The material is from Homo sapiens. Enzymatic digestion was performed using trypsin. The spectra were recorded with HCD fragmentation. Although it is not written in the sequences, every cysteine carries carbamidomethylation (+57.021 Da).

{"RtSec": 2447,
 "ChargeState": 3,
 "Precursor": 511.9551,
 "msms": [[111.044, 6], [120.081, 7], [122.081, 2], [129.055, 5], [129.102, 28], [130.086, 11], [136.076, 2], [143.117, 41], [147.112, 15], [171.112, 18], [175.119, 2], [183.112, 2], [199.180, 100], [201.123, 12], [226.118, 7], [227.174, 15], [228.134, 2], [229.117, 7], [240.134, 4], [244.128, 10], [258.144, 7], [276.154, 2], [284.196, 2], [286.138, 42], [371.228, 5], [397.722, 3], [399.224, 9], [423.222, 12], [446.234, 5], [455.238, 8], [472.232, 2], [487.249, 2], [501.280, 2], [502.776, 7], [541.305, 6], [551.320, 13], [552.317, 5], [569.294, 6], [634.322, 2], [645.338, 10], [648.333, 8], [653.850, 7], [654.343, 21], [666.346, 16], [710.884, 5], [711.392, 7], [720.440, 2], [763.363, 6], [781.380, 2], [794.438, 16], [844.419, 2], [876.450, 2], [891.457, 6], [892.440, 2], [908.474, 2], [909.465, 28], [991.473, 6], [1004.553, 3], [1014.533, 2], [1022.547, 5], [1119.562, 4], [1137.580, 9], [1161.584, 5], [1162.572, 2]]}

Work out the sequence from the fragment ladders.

The precursor's neutral mass is 1532.843 Da, given m/z 511.9551 and charge 3+.

Reading from the C-terminal end, the y series starts at water plus a proton (19.018):
y1 147.112: +128.094 = K
y2 276.154: +129.042 = E
y3 423.222: +147.068 = F
y4 551.320: +128.098 = K
y5 666.346: +115.026 = D
y6 794.438: +128.092 = K
y7 909.465: +115.027 = a gap consistent with D
y8 1022.547: +113.082 = L/I
y9 1137.580: +115.033 = D
Delta (MH+ - last y): 396.27 = a gap that this step does not resolve

b series, reading in from the N-terminus, initial value a proton (1.007):
b2 227.174: +226.167 = a gap consistent with L/I + L/I
b3 284.196: +57.022 = G

Between the cleavages of b 284.196 and y 1137.580, by the precursor mass: 113.08 = L/I

From these steps alone: <gap 226.167>GLDL<gap 115.027>KDKFEK. L is written for L/I.

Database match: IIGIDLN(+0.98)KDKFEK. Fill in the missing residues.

226.167 = II (calculated 226.168)
115.027 = N(+0.98) (calculated 115.027)
Its calculated mass is 1532.845 Da, and the precursor gives 1532.843.

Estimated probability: 99%
Explained peaks:
  147.112 y1
  276.154 y2
  423.222 y3
  551.320 y4
  666.346 y5
  794.438 y6
  397.722 y6^2
  909.465 y7
  455.238 y7^2
  1022.547 y8
  1137.580 y9
  569.294 y9^2
  654.343 y11^2
  710.884 y12^2
  227.174 b2
  284.196 b3
  129.102 y1-H2O
  130.086 y1-NH3
  258.144 y2-H2O
  648.333 y5-H2O
  891.457 y7-H2O
  892.440 y7-NH3
  446.234 y7-H2O^2
  502.776 y8-H2O^2
  1119.562 y9-H2O
  645.338 y11-H2O^2
  199.180 a2
  143.117 IG-CO internal
  171.112 IG internal
  201.123 ID-CO internal
  229.117 ID internal
  244.128 N(+0.98)K internal
  286.138 GID internal
  399.224 IGID internal
  487.249 N(+0.98)KDK internal
  120.081 immonium F
  711.392 y12^2 iso1